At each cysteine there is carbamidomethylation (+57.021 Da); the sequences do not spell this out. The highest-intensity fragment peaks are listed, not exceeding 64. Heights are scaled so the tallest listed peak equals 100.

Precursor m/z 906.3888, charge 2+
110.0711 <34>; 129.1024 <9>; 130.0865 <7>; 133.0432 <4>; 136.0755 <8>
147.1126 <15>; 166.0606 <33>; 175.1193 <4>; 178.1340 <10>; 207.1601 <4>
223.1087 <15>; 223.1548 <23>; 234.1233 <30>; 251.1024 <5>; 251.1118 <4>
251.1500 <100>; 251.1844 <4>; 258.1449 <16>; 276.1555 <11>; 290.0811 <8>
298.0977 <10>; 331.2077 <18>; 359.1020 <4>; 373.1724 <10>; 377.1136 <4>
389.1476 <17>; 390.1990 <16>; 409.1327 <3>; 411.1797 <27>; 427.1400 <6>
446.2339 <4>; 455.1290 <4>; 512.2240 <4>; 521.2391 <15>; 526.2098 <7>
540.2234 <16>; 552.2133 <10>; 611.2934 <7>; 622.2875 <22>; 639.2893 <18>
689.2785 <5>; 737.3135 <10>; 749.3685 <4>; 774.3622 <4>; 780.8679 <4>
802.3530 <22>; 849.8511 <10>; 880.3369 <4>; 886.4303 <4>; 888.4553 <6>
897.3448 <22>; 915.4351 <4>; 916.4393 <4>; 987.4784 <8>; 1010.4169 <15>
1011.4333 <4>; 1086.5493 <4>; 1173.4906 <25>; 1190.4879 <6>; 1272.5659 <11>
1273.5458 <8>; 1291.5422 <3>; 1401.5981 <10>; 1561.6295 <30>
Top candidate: LHCEVYLCDTMNEK
Conf.: confident, 99%
Calculated mass: 1810.7688 Da; Error: -3.2 ppm; Explained intensity: 77%; Bond coverage: 13 of 13; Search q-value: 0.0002; Precursor neutral mass: 1810.763 Da; Specificity: one end was not made by the enzyme; Order not shown by the fragments: none
Fragment ions:
Imm-H	110.0711
y1-H2O	129.1024
y1-NH3	130.0865
Imm-C(cam)	133.0432
Imm-Y	136.0755
y1	147.1126
a2	223.1548
b2	251.1500
y2-H2O	258.1449
y2	276.1555
CE internal	290.0811
HC internal	298.0977
CDT-H2O internal	359.1020
y3-NH3	373.1724
CDT internal	377.1136
CEV internal	389.1476
y3	390.1990
b3	411.1797
HCE internal	427.1400
a4	512.2240
y4	521.2391
HCEV internal	526.2098
b4	540.2234
CEVY internal	552.2133
a5	611.2934
y5	622.2875
b5	639.2893
y6	737.3135
a6	774.3622
b6	802.3530
y13 2+	849.8511
y7	897.3448
b7	915.4351
b7 13C	916.4393
y8	1010.4169
y9	1173.4906
b9	1190.4879
y10	1272.5659
b10-H2O	1273.5458
b10	1291.5422
y11	1401.5981
y12	1561.6295

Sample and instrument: The sample analysed here came from Homo sapiens. Conditions of this sample: material: urine; method: Orbitrap Exploris 480, FAIMS 3 compensation voltages, 180 min gradient. Peptides were produced with trypsin as the protease. Peptide fragmentation: HCD.